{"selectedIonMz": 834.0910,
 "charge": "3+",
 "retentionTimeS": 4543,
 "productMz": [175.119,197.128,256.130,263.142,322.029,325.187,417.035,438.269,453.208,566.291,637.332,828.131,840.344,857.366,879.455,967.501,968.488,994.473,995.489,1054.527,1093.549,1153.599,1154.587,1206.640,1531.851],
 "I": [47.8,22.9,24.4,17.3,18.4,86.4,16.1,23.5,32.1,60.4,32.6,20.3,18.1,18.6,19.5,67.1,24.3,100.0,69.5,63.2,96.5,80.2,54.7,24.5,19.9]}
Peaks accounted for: 175.119 [y1], 197.128 [int PV], 325.187 [int PVQ], 438.269 [int LPVQ], 453.208 [y3], 566.291 [y4], 637.332 [y5], 840.344 [b9-NH3], 857.366 [b9], 879.455 [y7], 994.473 [y8], 1093.549 [y9], 1206.640 [y10]
Assignment: SEASANPEALPVQLVDELALYDR 90%
Formula: C109H174N28O39; Calculated monoisotopic mass: 2499.2493 Da; Intensity explained: 55%; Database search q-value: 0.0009; Measured neutral mass: 2499.251 Da; Residues whose order the peaks leave open: S1-A9, L10-Q13, E17-L18, Y21-D22

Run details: Digest: trypsin. The instrument in this experiment was Q Exactive Plus; ions were fragmented by HCD.